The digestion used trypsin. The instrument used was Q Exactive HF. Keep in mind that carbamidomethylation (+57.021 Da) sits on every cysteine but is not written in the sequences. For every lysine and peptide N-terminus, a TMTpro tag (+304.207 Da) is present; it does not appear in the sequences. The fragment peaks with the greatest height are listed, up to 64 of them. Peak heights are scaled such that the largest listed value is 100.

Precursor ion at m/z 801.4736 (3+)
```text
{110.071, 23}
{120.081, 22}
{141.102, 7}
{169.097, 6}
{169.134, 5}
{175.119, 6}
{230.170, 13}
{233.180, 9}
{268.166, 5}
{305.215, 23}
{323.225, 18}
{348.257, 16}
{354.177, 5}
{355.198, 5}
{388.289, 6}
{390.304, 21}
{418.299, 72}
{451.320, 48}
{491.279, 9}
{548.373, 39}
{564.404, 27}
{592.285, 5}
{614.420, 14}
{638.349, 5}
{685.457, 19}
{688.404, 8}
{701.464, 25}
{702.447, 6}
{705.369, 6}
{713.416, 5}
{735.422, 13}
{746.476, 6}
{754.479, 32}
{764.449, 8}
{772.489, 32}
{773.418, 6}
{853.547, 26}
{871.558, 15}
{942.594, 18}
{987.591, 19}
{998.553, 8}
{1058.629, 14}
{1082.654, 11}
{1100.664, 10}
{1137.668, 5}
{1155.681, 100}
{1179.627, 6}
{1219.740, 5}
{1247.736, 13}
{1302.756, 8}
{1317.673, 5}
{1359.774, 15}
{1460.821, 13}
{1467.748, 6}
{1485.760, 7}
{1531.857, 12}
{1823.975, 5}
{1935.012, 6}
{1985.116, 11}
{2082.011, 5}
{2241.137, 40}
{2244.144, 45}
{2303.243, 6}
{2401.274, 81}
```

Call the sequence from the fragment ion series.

The neutral mass is 2401.399 Da for the 3+ precursor at m/z 801.4736.

y ions in order from the C-terminus, measured from water plus a proton (19.018):
y1 451.320: +432.302 = K(+304.21)
y2 564.404: +113.084 = L/I
y3 701.464: +137.060 = H
y ion 987.591: +286.127 = residues left unassigned
y ion 1058.629: +71.038 = A
y ion 1155.681: +97.052 = P
y ion 1302.756: +147.075 = F
y ion 1359.774: +57.018 = G
y ion 1460.821: +101.047 = T
y ion 1531.857: +71.036 = A
y ion 1985.116: +453.259 = residues left unassigned
From the last y ion up to MH+: 417.29 = L/I with the terminal +304.21

b series, read from the N-terminus, beginning at a proton (1.007):
b1 418.299: +417.292 = L/I with the terminal +304.21
b3 614.420: +196.121 = tentatively P + V, order unknown
b4 685.457: +71.037 = A
b5 772.489: +87.032 = S
b6 871.558: +99.069 = V
b7 942.594: +71.036 = A
b9 1100.664: +158.070 = tentatively A + S, or G + T, order unknown
b10 1247.736: +147.072 = F

These steps get as far as L[196.121 Da]ASVATGFPA[286.127 Da]HLK, leaving the gaps open. Any L could be I.

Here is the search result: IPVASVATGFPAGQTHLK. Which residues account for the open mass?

196.121: PV, 196.121 by calculation
286.127: GQT, 286.128 by calculation
The whole peptide comes to 2401.398 Da, against 2401.399 measured.

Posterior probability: 99%
Ions assigned: y1 +K at 451.320 | y2 +L at 564.404 | y3 +H at 701.464 | y6 +GQT at 987.591 | y7 +A at 1058.629 | y8 +P at 1155.681 | y9 +F at 1302.756 | y10 +G at 1359.774 | y11 +T at 1460.821 | y12 +A at 1531.857 | y17 at 1985.116 | b1 +I at 418.299 | b3 +PV at 614.420 | b4 +A at 685.457 | b5 +S at 772.489 | b6 +V at 871.558 | b7 +A at 942.594 | b9 +TG at 1100.664 | b10 +F at 1247.736 | y8-H2O at 1137.668 | b5-H2O at 754.479 | b6-H2O at 853.547 | b9-H2O at 1082.654 | a1 at 390.304 | a10 at 1219.740 | internal PA-CO at 141.102 | internal PA at 169.097 | internal PVA at 268.166 | internal PAGQ at 354.177 | internal PVAS at 355.198 | internal PAGQTH at 592.285 | Imm-H at 110.071 | Imm-F at 120.081 | whole tag at 305.215